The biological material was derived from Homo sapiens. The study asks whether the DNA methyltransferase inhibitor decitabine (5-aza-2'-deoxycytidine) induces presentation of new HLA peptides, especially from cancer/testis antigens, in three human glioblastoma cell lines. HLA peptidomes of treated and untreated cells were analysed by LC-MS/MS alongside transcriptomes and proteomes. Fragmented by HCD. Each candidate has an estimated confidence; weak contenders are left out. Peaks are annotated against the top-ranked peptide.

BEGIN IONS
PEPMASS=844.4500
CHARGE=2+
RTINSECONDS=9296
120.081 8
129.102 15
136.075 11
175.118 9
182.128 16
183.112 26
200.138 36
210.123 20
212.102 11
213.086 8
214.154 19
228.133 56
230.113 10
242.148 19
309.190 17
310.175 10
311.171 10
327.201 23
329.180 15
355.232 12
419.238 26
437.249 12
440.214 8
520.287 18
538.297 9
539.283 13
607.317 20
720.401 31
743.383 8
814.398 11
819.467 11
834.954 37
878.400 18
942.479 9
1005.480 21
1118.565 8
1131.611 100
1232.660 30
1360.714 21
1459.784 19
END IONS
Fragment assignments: 175.12 [y1]; 419.24 [y3]; 520.29 [y4]; 607.32 [y5]; 720.40 [y6]; 819.47 [y7]; 1131.61 [y10]; 1232.66 [y11]; 1360.71 [y12]; 1459.78 [y13]; 228.13 [b2]; 327.20 [b3]; 210.12 [b2-H2O]; 309.19 [b3-H2O]; 310.18 [b3-NH3]; 437.25 [b4-H2O]; 538.30 [b5-H2O]; 539.28 [b5-NH3]; 200.14 [a2]; 834.95 [parent-H2O^2+]; 212.10 [PN internal]; 230.11 [QT internal]; 311.17 [VQT-H2O internal]; 329.18 [VQT internal]; 120.08 [imm F]
Best match: QVVQTPNTVLSTPFR via the M+1 peak
Conf.: 90%
Bond coverage: 10 of 14
From protein: Cell division cycle 5-like protein (CDC5L, Q99459)
Taxon: Homo sapiens
Observed mass: 1686.885 Da (M+1 peak)
Order not shown by the fragments: Q1-V2, P6-T8, P13-F14